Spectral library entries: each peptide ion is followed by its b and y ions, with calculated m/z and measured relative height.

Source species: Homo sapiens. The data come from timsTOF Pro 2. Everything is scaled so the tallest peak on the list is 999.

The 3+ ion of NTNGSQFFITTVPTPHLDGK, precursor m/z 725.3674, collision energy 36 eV
1572.842(244) (y14)
1278.705(82) (y12)
1165.621(292) (y11)
1064.573(161) (y10)
1030.526(137) (y19^2+)
1009.474(34) (b9)
980.002(209) (y18^2+)
963.526(199) (y9)
928.471(113) (b17^2+)
896.390(299) (b8)
864.457(999) (y8)
767.405(220) (y7)
749.321(306) (b7)
666.357(254) (y6)
602.253(223) (b6)
569.304(196) (y5)
474.194(247) (b5)
432.732(391) (y8^2+)
432.245(175) (y4)
387.162(278) (b4)
319.161(179) (y3)
285.156(275) (y5^2+)

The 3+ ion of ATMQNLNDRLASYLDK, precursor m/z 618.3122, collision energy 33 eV
1421.738(338) (y12)
1194.611(243) (y10)
965.541(132) (y8)
891.446(560) (y15^2+)
840.922(344) (y14^2+)
809.440(264) (y7)
775.402(999) (y13^2+)
711.373(513) (y12^2+)
658.325(233) (b12^2+)
654.351(360) (y11^2+)
597.809(291) (y10^2+)
375.224(116) (y3)

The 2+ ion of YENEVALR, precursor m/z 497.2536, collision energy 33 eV
830.437(360) (y7)
706.304(6) (b6)
701.394(999) (y6)
635.267(6) (b5)
587.351(208) (y5)
536.199(11) (b4)
458.309(290) (y4)
407.156(45) (b3)
359.240(206) (y3)
293.113(101) (b2)
288.203(72) (y2)

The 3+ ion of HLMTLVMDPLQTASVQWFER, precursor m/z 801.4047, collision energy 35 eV
1461.749(593) (y12)
1251.612(685) (y10)
1151.595(128) (b10)
1123.553(151) (y9)
1022.505(604) (y8)
951.468(837) (y7)
941.458(569) (b8)
864.436(349) (y6)
826.431(639) (b7)
765.368(407) (y5)
731.378(941) (y12^2+)
695.391(418) (b6)
690.854(604) (b12^2+)
682.852(128) (y11^2+)
640.331(906) (b11^2+)
637.309(685) (y4)
596.323(105) (b5)
519.759(999) (b9^2+)
483.238(465) (b4)
471.233(883) (b8^2+)
451.230(256) (y3)
383.188(709) (y5^2+)
382.191(116) (b3)
304.162(616) (y2)

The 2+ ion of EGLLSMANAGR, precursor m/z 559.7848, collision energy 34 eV
989.520(100) (y10)
932.498(69) (y9)
819.414(534) (y8)
706.330(999) (y7)
619.298(285) (y6)
500.271(17) (b5)
488.258(426) (y5)
417.220(376) (y4)
413.239(122) (b4)
303.178(228) (y3)
300.155(108) (b3)
232.140(149) (y2)

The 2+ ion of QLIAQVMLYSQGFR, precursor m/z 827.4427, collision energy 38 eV
1412.735(359) (y12)
1299.651(246) (y11)
1228.614(661) (y10)
1100.556(295) (y9)
1001.487(542) (y8)
870.447(457) (y7)
784.439(373) (b7)
757.363(422) (y6)
653.398(746) (b6)
594.299(289) (y5)
554.330(429) (b5)
507.267(443) (y4)
426.271(478) (b4)
379.209(809) (y3)
355.234(999) (b3)

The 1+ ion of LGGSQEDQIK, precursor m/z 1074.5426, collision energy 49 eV
928.437(752) (b9)
904.437(370) (y8)
815.353(567) (b8)
687.294(530) (b7)
632.325(234) (y5)
572.267(752) (b6)
503.282(999) (y4)
443.225(444) (b5)
388.255(913) (y3)

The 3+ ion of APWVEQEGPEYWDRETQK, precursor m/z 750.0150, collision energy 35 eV
1408.649(303) (y11)
1125.532(573) (y8)
1123.505(475) (b10)
1089.000(778) (y17^2+)
1040.474(647) (y16^2+)
962.469(467) (y7)
947.434(712) (y15^2+)
897.900(860) (y14^2+)
897.410(426) (b8)
840.389(410) (b7)
833.379(941) (y13^2+)
776.390(344) (y6)
769.350(753) (y12^2+)
711.346(336) (b6)
704.828(581) (y11^2+)
676.318(655) (y10^2+)
583.287(999) (b5)
563.270(500) (y8^2+)
454.245(590) (b4)
355.176(573) (b3)
331.185(868) (y5^2+)